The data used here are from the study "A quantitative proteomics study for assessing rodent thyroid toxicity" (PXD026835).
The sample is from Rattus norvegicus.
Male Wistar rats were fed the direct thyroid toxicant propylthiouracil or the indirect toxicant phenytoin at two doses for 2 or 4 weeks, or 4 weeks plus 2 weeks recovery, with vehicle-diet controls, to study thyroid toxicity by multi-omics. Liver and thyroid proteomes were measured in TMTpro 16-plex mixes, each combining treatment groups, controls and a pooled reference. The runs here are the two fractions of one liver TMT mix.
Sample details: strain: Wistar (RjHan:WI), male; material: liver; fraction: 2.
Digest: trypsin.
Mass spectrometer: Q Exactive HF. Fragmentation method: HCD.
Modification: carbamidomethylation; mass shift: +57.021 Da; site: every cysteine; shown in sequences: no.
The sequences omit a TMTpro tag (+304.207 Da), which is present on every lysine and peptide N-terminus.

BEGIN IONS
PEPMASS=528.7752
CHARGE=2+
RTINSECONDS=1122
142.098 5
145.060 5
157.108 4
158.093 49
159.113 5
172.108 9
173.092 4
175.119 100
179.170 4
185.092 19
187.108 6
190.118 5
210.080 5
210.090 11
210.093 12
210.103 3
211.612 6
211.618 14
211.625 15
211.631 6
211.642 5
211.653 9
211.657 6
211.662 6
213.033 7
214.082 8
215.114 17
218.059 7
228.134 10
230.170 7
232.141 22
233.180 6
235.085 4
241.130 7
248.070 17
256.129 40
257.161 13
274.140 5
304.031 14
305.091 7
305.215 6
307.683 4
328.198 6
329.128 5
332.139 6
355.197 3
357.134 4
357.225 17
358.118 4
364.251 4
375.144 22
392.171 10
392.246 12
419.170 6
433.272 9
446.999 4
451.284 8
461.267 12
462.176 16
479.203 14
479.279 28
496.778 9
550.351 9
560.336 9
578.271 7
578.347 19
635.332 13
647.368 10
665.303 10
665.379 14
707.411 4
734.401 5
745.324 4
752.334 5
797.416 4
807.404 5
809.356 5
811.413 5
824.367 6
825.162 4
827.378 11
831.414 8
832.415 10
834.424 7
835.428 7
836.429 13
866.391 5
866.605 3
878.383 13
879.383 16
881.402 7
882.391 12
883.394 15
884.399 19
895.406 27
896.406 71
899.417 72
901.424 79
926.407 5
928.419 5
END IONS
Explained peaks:
157.108 y1-H2O
158.093 y1-NH3
175.119 y1
215.114 y2-NH3
232.141 y2
256.129 int SVS-H2O
274.140 int SVS
305.091 int SCG
305.215 whole tag
364.251 a1
375.144 y3-NH3
392.171 y3
392.246 b1
451.284 a2
461.267 b2-H2O
462.176 y4-NH3
479.203 y4
479.279 b2
550.351 a3
560.336 b3-H2O
578.271 y5
578.347 b3
647.368 b4-H2O
665.303 y6
665.379 b4
807.404 b5-H2O
Assignment: SSVSCGR, probability 0.45; else SSVCSGR, probability 0.30
The order of two neighbouring residues is in doubt.